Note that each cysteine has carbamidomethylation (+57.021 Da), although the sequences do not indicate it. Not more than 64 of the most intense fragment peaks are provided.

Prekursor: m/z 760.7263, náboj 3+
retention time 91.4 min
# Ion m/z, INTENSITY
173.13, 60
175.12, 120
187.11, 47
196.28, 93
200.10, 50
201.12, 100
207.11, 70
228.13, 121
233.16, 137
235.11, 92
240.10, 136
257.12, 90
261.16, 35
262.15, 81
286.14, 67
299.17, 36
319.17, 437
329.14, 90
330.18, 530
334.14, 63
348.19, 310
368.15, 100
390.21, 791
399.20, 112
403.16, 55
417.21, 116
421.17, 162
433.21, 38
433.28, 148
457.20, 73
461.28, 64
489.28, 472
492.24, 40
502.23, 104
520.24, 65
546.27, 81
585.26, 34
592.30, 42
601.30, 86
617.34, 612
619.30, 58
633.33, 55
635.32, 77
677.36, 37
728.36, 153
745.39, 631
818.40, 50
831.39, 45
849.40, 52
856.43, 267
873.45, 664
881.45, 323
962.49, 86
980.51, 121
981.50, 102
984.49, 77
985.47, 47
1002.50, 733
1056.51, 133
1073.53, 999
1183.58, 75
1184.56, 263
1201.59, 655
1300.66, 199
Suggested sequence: LSFISFADVVQAEQQQVAGSR
Match probability: 99%
Molecular formula: C100H158N28O33 | Mass error: +1.1 ppm | Matched intensity: 88% | Source protein: Uncharacterized protein (SMACR_04373, A0A8S8ZHL8) | Neutral mass: 2279.157 Da
Marked peaks:
y10: 1073.53
y4: 390.21
y9: 1002.50
y8: 873.45
y11: 1201.59
y7: 745.39
y6: 617.34
b3-H2O: 330.18
y5: 489.28
y3: 319.17
b8: 881.45
b3: 348.19
y8-NH3: 856.43
y11-NH3: 1184.56
y12: 1300.66
SFAD internal: 421.17
y7-NH3: 728.36
a4: 433.28
FI-CO internal: 233.16
y10-NH3: 1056.51
VQ internal: 228.13
b9: 980.51
y1: 175.12
b2: 201.12
SF internal: 235.11
QQ internal: 257.12
QAE internal: 329.14
b9-H2O: 962.49
y11 2+: 601.30
y2: 262.15
y9-H2O: 984.49
y11-H2O: 1183.58
QAEQ internal: 457.20
SF-CO internal: 207.11
ADV internal: 286.14
b4: 461.28
FAD internal: 334.14
a2: 173.13
QA internal: 200.10
y9-NH3: 985.47
y11-H2O 2+: 592.30
FADV internal: 433.21
b6-H2O: 677.36
VQA internal: 299.17
FI internal: 261.16

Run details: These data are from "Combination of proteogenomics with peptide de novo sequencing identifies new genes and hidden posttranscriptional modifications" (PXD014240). The sample was prepared from Sordaria macrospora. Sample conditions: strain: R19027 (wild type); genotype: wild type; genome: PRJNA391581; material: mycelium; time: 7 days; medium: BMM liquid medium; method: trypsin digestion, pH 8. Digestion was done with trypsin.